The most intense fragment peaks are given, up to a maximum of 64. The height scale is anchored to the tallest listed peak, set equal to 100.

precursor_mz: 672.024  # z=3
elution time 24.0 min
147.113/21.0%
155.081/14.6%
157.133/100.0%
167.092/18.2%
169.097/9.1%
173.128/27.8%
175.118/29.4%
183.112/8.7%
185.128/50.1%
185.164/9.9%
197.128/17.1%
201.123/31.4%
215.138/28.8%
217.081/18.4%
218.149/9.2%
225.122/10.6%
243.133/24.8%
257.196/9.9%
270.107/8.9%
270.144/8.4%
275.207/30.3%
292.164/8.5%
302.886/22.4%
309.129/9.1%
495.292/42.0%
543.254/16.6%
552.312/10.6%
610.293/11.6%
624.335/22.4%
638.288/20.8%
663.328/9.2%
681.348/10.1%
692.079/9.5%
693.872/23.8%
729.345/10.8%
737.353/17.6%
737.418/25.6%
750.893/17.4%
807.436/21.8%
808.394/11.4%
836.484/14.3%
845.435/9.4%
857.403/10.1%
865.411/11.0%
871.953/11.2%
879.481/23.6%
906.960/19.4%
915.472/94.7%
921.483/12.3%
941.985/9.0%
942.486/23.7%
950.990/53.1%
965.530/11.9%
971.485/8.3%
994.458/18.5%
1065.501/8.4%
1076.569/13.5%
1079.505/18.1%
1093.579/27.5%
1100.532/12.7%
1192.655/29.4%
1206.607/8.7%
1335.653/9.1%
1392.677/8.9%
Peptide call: LASELNH[+57.0215]VQEVLEGYKK
Conf.: 0.90
Other possibilities: none
Modified residues: carbamidomethylation on H7
Formula: C89H144N24O29
Calculated mass: 2013.0531 Da
Share of listed intensity explained: 62%
Backbone bonds with an ion: 15 of 16
Assigned peaks:
147.11: y1+
157.13: a2+
185.13: b2+
215.14: internal EL-CO
217.08: internal SE
225.12: internal EL-H2O
243.13: internal EL
257.20: y2-H2O+
275.21: y2+
292.16: internal YK
309.13: internal NH[+57.0215]
495.29: y4+
624.34: y5+
693.87: y11++
737.42: y6+
750.89: y12++
807.44: y13++
836.48: y7+
871.95: y14++
906.96: y15-NH3++
915.47: y15++
921.48: b8+
941.99: y16-H2O++
942.49: y16-NH3++
950.99: y16++
965.53: y8+
1076.57: y9-NH3+
1093.58: y9+
1192.66: y10+

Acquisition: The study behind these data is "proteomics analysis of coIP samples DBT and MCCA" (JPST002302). Source organism: Mus musculus. Sample conditions: treatment: anti-MCCA antibody pull-down. Protease used: trypsin. Precursors were fragmented using HCD; instrument: Q Exactive.